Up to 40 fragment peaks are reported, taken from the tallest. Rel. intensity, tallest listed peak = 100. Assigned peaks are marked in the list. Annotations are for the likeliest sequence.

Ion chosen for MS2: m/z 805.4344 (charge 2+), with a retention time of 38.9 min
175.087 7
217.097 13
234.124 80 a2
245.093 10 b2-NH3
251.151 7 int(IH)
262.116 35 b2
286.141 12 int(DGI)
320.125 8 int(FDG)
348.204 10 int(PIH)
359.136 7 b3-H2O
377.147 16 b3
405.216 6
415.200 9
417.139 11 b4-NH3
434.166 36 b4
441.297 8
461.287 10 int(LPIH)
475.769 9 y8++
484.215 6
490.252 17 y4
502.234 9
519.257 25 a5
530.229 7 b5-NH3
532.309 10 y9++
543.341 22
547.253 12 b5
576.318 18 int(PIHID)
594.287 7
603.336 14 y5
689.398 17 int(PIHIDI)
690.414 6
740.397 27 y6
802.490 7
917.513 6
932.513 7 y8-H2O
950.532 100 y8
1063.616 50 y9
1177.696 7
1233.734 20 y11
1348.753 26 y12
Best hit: NFDGILPIHIDIDK - 99%
PTMs: none
Molecular formula: C74H116N18O22
Precursor mass error: +1.9 ppm
Intensity explained: 84%
Bond coverage: 8 of 13

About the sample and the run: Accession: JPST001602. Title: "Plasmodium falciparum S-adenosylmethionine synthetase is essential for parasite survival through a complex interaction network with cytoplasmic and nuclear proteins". Recorded for this sample: organism: Plasmodium falciparum; strain: NF54; extract: streptavidin pull-down of biotinylated proteins; method: nanoLC-MS/MS Orbitrap Exploris 480 DDA positive mode. Peptides were produced with trypsin as the protease. Acquired with HCD fragmentation.